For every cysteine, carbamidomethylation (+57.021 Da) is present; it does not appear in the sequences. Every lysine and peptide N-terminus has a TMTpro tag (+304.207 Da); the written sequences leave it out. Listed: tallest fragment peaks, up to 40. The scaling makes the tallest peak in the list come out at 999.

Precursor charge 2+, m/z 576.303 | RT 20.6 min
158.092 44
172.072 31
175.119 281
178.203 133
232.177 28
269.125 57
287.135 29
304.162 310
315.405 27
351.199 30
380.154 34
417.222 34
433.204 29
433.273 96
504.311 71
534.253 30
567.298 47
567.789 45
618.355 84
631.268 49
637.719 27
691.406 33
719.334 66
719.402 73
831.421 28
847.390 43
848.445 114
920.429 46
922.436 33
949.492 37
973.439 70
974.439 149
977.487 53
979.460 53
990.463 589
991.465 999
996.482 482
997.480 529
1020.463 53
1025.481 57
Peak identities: 175.12 y1 +R; 304.16 y2 +E; 433.20 y3 +E; 534.25 y4 +T; 719.33 y6 +AN; 433.27 b1 +Q; 504.31 b2 +A; 618.36 b3 +N; 719.40 b4 +T; 848.45 b5 +E; 977.49 b6 +E; 158.09 y1-NH3; 287.14 y2-NH3; 631.27 y5-NH3; 831.42 b5-NH3; 691.41 a4; 949.49 a6; 567.30 parent-H2O++; 567.79 parent-NH3++
Plausible peptides:
1) QANTEER	99%
Modifications: only the fixed ones; Formula: C40[13C]7H79N13[15N]2O18; Theoretical neutral mass: 1150.5903 Da; Matched intensity: 30%; Bond coverage: 6 of 6; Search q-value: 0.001; From protein: Gelsolin (GSN, Q3SX14); Protein positions: 298-304; Observed mass: 1150.591 Da

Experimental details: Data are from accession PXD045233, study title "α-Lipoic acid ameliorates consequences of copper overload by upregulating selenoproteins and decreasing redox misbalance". Sample: Mus musculus. The sample: strain: 3T3-L1; material: preadipocytes; method: TMTpro labelling, no fractionation. Enzymatic digestion was performed using trypsin. The technique used to fragment the peptides was HCD.